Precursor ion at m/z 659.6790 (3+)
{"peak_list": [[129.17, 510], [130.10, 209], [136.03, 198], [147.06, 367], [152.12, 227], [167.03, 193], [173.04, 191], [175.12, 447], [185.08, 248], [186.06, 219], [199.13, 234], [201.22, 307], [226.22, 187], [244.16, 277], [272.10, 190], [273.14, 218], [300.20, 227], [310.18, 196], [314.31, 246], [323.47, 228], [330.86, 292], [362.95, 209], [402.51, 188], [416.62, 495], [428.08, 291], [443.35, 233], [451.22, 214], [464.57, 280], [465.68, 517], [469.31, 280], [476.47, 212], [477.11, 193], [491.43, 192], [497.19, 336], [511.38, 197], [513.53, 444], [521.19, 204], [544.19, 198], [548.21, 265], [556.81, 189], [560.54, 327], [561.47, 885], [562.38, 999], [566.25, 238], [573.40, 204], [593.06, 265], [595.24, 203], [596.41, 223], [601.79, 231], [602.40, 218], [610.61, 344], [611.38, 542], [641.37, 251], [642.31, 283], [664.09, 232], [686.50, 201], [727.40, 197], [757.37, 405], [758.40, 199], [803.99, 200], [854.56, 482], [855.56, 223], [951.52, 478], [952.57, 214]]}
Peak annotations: 129.17 is a1, 175.12 is y1, 272.10 is y2, 330.86 is y6++, 416.62 is b7++ or b8-H3PO4++, 465.68 is b8++, 476.47 is y9++, 497.19 is b4, 513.53 is b10-H3PO4++ or b9++, 562.38 is b10++, 566.25 is b5-H3PO4, 573.40 is y11++, 610.61 is b12-H3PO4++ or b11++, 642.31 is y6-H2O, 664.09 is b5, 757.37 is y7, 758.40 is y7 isotope, 854.56 is y8, 855.56 is y8 isotope, 951.52 is y9, 952.57 is y9 isotope
ID: RRSPS[Phospho]PAPPPPPPPPPPR, probability 0.60; RRS[Phospho]PSPAPPPPPPPPPPR, probability 0.40
Protein: Serine/arginine repetitive matrix protein 1 (Srrm1, Q52KI8)
Location: 570-587
Neutral mass: 1976.015 Da

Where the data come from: The sample originates from Mus musculus. Data were collected on Orbitrap Fusion Lumos. Fragment masses are of low resolution, good to about 0.5 m/z.